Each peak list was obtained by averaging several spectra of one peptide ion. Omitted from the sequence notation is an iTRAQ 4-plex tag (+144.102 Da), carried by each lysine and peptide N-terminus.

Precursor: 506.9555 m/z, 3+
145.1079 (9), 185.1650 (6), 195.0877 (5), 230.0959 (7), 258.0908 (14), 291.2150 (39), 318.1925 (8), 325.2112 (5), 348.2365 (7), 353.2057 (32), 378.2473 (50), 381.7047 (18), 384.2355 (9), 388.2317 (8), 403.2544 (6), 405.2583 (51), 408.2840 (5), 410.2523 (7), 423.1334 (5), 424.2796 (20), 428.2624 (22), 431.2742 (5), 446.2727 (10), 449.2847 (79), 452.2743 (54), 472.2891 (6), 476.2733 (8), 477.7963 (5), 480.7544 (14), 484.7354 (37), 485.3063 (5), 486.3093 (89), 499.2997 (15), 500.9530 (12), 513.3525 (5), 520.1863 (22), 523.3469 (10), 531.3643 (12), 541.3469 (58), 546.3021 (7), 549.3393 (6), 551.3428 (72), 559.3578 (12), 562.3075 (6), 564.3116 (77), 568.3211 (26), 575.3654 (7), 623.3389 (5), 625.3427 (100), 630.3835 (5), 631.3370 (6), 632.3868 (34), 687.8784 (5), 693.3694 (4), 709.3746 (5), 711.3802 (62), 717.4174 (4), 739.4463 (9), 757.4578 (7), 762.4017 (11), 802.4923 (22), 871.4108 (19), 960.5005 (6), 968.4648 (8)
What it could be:
1. LTSIPTHGYNK - 99%
Molecular formula: C63[13C]6H111N17[15N]2O19
Monoisotopic mass: 1517.8446 Da
Backbone bonds with an ion: 8 of 10
Order not fixed by the main ion series: T2-S3, P5-T6
Fragment annotation:
* 145.1079 = whole tag
* 291.2150 = y(1)
* 381.7047 = y(5)++
* 388.2317 = y(2)-NH3
* 405.2583 = y(2)
* 428.2624 = b(3)-H2O
* 446.2727 = b(3)
* 476.2733 = b(8)++
* 480.7544 = y(7)++
* 500.9530 = prec-H2O+++
* 531.3643 = a(4)
* 541.3469 = b(4)-H2O
* 559.3578 = b(4)
* 568.3211 = y(3)
* 625.3427 = y(4)
* 631.3370 = y(10)++
* 739.4463 = b(6)-H2O
* 757.4578 = b(6)
* 762.4017 = y(5)
* 960.5005 = y(7)

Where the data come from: Derived from Plasmodium falciparum. The spectra were recorded with HCD fragmentation.